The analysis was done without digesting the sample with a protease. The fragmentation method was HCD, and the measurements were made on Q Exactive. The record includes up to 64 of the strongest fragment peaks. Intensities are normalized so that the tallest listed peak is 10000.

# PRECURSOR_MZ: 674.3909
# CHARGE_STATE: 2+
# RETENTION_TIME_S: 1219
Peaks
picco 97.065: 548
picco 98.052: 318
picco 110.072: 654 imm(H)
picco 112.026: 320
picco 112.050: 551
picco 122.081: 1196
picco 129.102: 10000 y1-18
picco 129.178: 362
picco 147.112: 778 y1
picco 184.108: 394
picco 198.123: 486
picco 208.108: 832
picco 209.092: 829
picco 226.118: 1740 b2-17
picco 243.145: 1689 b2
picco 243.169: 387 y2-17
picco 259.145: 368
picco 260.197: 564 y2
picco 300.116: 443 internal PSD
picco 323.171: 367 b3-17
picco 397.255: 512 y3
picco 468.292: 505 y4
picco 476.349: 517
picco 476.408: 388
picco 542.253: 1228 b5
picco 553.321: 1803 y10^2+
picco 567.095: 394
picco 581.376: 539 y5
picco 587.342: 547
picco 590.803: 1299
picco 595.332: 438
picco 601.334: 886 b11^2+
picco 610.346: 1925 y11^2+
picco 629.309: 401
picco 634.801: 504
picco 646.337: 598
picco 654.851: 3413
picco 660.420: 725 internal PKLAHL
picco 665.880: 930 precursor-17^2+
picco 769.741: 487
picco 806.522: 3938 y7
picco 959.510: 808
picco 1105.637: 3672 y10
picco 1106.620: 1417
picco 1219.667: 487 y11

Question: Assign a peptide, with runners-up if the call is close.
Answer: KNPSDPKLAHLK 99%

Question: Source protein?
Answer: Delta(14)-sterol reductase LBR (LBR, Q14739), residues 513 to 524.

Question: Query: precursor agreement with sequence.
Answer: Error +0.2 ppm vs. calculated m/z 674.3908.